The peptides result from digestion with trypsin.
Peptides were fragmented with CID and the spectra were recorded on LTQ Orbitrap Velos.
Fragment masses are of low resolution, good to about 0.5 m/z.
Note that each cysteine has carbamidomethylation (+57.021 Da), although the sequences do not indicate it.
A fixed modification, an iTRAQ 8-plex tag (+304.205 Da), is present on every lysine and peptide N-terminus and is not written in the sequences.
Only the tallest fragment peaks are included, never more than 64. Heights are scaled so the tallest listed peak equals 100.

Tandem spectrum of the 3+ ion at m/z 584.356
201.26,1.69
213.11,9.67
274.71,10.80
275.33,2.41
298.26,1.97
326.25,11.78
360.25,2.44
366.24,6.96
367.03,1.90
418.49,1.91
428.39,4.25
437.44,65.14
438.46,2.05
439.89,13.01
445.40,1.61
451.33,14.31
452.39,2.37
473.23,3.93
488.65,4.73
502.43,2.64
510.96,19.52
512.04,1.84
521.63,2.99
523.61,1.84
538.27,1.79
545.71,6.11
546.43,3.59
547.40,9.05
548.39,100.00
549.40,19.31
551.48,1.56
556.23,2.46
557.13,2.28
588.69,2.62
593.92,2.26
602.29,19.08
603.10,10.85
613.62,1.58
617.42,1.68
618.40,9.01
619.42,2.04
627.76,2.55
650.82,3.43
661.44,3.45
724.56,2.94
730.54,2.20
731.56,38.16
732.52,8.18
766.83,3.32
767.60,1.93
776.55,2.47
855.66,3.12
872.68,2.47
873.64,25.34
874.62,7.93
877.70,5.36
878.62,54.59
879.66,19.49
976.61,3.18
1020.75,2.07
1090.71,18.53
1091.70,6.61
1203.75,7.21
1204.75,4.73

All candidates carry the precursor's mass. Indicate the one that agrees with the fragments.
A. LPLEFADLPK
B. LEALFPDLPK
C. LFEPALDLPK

Result: B, LEALFPDLPK.

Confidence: 0.99
Ion assignments: 428.39: y5-H2O^2+; 437.44: y5^2+; 439.89: b5^2+; 451.33: y1; 452.39: y1 isotope; 510.96: y6^2+; 547.40: b2; 548.39: y2; 549.40: y2 isotope; 602.29: b8^2+; 618.40: b3; 619.42: b3 isotope; 661.44: y3; 731.56: b4; 732.52: b4 isotope; 776.55: y4; 873.64: y5; 874.62: y5 isotope; 878.62: b5; 879.66: b5 isotope; 1020.75: y6; 1090.71: b7; 1091.70: b7 isotope; 1203.75: b8